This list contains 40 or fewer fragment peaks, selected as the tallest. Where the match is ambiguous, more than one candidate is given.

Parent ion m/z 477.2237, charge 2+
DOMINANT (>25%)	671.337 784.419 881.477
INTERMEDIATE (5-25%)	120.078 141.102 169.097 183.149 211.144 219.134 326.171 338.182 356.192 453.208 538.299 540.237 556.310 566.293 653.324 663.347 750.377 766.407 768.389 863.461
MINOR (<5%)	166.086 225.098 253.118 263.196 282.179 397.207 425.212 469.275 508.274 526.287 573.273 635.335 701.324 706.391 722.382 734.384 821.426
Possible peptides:
- SPLM[Oxidation]GAQSF	90%
Modified residues: oxidation on M4; Elemental formula: C41H64N10O14S; Theoretical neutral mass: 952.4324 Da; Error: +0.4 ppm; Intensity explained: 3%; Backbone bonds with an ion: 3 of 8; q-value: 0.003; Organism: Homo sapiens; Order not fixed by the main ion series: S1-A6
Annotated peaks: 120.078 is imm F, 166.086 is y1, 253.118 is y2, 573.273 is b6, 701.324 is b7
Apparently also in the isolation window: APLDSIHSL/2 at m/z 476.76, with 169.097 is b2, 219.134 is y2, 282.179 is b3, 356.192 is y3, 397.207 is b4, 469.275 is y4, 556.310 is y5, 671.337 is y6, 734.384 is b7, 784.419 is y7, 881.477 is y8

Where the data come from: The sample originates from Homo sapiens. Experimental condition: strain: C1R.B*07:02; material: B-lymphoblastoid cells; genotype: transfected with HLA-B*07:02; treatment: uninfected; extract: HLA class I peptides immunopurified with W6/32 antibody; fraction: pool 7. The peptides went into the measurement without being digested by a protease. Instrument | Q Exactive.